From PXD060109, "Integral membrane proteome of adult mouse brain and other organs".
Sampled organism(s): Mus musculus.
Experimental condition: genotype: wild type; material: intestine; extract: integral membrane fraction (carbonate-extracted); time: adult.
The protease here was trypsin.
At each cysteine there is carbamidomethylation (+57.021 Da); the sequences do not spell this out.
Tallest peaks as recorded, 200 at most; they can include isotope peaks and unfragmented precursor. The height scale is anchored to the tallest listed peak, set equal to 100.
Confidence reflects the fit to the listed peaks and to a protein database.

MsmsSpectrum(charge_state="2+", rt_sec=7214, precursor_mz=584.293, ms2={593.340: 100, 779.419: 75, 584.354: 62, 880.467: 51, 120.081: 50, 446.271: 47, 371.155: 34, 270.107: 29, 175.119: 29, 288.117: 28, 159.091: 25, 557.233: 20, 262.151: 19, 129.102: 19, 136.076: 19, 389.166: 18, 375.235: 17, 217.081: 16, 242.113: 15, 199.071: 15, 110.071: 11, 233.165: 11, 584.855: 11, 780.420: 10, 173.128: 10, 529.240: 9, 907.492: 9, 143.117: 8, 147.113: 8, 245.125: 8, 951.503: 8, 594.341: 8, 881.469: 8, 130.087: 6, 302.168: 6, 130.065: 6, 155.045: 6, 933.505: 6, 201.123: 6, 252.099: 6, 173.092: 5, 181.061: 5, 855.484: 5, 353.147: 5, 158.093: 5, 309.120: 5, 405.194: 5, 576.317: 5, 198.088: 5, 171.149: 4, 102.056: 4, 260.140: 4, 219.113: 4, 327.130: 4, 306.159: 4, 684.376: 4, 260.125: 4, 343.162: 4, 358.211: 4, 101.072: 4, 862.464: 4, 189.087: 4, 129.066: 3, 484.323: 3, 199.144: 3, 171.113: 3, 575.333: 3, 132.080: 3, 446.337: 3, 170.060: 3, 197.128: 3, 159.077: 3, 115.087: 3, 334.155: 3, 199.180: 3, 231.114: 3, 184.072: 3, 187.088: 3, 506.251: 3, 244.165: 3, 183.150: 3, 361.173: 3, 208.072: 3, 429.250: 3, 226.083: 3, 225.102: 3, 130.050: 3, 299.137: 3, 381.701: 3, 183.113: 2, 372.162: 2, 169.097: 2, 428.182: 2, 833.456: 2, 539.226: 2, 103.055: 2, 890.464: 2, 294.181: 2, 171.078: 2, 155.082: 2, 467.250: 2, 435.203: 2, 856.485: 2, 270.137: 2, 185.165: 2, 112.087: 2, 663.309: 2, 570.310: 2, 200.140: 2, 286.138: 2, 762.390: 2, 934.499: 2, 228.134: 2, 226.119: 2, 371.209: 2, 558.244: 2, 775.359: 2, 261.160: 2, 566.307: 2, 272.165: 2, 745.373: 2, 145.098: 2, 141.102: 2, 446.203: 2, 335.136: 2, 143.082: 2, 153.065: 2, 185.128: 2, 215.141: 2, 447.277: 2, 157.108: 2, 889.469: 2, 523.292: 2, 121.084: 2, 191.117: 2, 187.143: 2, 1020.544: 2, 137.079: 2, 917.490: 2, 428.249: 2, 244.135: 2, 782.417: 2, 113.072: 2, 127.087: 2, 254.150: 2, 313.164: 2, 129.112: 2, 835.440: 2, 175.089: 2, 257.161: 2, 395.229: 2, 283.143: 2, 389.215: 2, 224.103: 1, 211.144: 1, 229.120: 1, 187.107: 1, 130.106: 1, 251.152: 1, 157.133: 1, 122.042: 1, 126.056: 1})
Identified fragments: y1 +R = 175.12, y2 +S = 262.15, y3 +L = 375.24, y4 +A = 446.27, y5 +F = 593.34, y6 +W = 779.42, y7 +T = 880.47, y8 +A = 951.50, b1 +(fo)-T = 130.05, b2 +S = 217.08, b3 +A = 288.12, b4 +T = 389.17, y1-H2O = 157.11, y1-NH3 = 158.09, y2-NH3 = 245.13, y3-NH3 = 358.21, y5-H2O = 575.33, y5-NH3 = 576.32, y6-NH3 = 762.39, y6-NH3²⁺ = 381.70, y7-H2O = 862.46, y8-H2O²⁺ = 467.25, b2-H2O = 199.07, b3-H2O = 270.11, b4-H2O = 371.16, b5-H2O = 557.23, a1 = 102.06, a2 = 189.09, a3 = 260.13, a4 = 361.17, int. AT-CO = 145.10, int. AT-H2O = 155.08, int. AL-CO = 157.13, int. SA = 159.08, int. AT = 173.09, int. LS-CO = 173.13, int. LS-H2O = 183.11, int. AL = 185.13, int. FA-CO = 191.12, int. LS = 201.12, int. FA = 219.11, int. WF-CO = 306.16, int. WF = 334.16, int. WFA = 405.19, int. TWF = 435.20, int. SATW = 446.20, Imm-R-NH3 = 112.09, Imm-F = 120.08, Imm-R = 129.11, Imm-W = 159.09, Imm-F iso1 = 121.08, b4-H2O iso1 = 372.16, y4 iso1 = 447.28, y5 iso1 = 594.34, y6 iso1 = 780.42, y7 iso1 = 881.47
Suggested sequence: (fo)-TSATWFALSR (prob. 80%); alternatively something else (prob. 20%)